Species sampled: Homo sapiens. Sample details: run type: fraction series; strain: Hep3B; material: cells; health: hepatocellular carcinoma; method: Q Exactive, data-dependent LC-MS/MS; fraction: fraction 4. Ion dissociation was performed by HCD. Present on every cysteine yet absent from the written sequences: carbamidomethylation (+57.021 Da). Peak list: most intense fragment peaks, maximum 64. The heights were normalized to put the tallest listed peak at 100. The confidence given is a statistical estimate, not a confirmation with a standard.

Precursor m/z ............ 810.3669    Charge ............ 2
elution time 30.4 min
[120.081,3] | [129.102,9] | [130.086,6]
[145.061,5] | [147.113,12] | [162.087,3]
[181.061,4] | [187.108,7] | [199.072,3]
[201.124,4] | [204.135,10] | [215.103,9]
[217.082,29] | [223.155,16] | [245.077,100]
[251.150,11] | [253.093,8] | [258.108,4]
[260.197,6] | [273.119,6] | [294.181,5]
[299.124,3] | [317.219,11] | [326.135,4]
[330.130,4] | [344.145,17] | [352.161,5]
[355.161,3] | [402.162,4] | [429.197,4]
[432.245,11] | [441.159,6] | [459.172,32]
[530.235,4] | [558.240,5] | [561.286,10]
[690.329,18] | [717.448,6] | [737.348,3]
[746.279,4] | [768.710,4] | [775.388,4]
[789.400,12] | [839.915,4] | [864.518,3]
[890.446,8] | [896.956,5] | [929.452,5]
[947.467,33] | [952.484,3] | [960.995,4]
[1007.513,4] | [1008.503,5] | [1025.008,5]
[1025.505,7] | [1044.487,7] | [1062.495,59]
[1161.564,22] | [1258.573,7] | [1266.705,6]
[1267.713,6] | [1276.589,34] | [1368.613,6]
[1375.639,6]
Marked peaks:
ion	m/z
y(1)	147.113
y(2)	204.135
y(3)	317.219
y(4)	432.245
y(5)	561.286
y(6)	690.329
y(7)	789.400
y(8)	890.446
y(9)	947.467
y(10)	1062.495
y(11)	1161.564
y(12)	1276.589
b(2)	245.077
b(3)	344.145
b(4)	459.172
b(5)	558.240
y(1)-H2O	129.102
y(1)-NH3	130.086
y(2)-NH3	187.108
y(9)-H2O	929.452
y(10)-H2O	1044.487
y(12)-H2O	1258.573
b(3)-H2O	326.135
b(4)-H2O	441.159
a(2)	217.082
internal-TV	201.124
internal-VD	215.103
internal-DVD	330.130
internal-VDVD	429.197
Interpretation: DEVDVDGTVEEDLGK
Certainty: confident, 99%
Next best: none in contention
PTMs: none; Calculated mass: 1618.7210 Da; Mass error: -1.1 ppm; Matched intensity: 74%; Bond coverage: 13 of 14; Protein match: Endoplasmin (HSP90B1, P14625); Taxon: Homo sapiens